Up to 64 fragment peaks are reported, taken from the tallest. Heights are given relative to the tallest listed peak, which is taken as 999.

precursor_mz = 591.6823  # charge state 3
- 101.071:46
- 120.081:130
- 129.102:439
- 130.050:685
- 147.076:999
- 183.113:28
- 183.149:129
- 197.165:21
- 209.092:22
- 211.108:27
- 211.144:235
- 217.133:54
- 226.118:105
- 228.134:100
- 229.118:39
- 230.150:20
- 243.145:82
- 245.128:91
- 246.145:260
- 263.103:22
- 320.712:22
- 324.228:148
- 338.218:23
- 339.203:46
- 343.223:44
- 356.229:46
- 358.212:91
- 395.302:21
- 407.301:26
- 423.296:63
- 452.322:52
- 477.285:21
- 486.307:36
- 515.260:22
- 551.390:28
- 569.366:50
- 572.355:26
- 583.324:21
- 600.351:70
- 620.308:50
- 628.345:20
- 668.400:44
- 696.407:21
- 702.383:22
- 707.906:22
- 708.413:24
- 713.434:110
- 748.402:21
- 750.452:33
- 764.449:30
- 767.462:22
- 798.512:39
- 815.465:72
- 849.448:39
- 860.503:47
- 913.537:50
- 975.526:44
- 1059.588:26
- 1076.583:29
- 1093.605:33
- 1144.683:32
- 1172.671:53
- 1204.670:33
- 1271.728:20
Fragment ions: 147.08 y1, 246.15 y2, 569.37 y5, 798.51 y7, 913.54 y8, 228.13 b2, 356.23 b3, 600.35 b5, 713.43 b6, 860.50 b7, 975.53 b8, 1076.58 b9, 1204.67 b10, 707.91 b12++, 764.45 b13++, 130.05 y1-NH3, 229.12 y2-NH3, 211.11 b2-NH3, 338.22 b3-H2O, 339.20 b3-NH3, 583.32 b5-NH3, 696.41 b6-NH3, 572.36 a5, 183.15 internal-PL-CO, 211.14 internal-PL, 217.13 internal-PF-CO, 230.15 internal-TK, 243.15 internal-NK, 245.13 internal-PF, 263.10 internal-FD, 324.23 internal-PLI, 358.21 internal-PFI, 423.30 internal-PLIV, 452.32 internal-KPLI, 486.31 internal-KPFI, 620.31 internal-PFIFD, 101.07 immonium Q, 120.08 immonium F, 708.41 b12++ M+1
Candidate: LNKPFIFDTKPLIVQ
Estimated confidence: 0.99
Could also be: none
Calculated monoisotopic mass: 1772.0236 Da
Intensity explained: 77%
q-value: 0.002
Observed mass: 1772.025 Da
Peptide ends: one end was not made by the enzyme

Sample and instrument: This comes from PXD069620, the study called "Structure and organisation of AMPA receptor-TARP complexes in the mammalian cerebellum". The sample is from Sus scrofa domesticus. Sample conditions: material: cerebellar synaptosome AMPA receptor complexes; treatment: GluA4 nanobody (Nb74) pull-down. For digestion, trypsin was used. Instrument: Q Exactive Plus (fragmentation by HCD).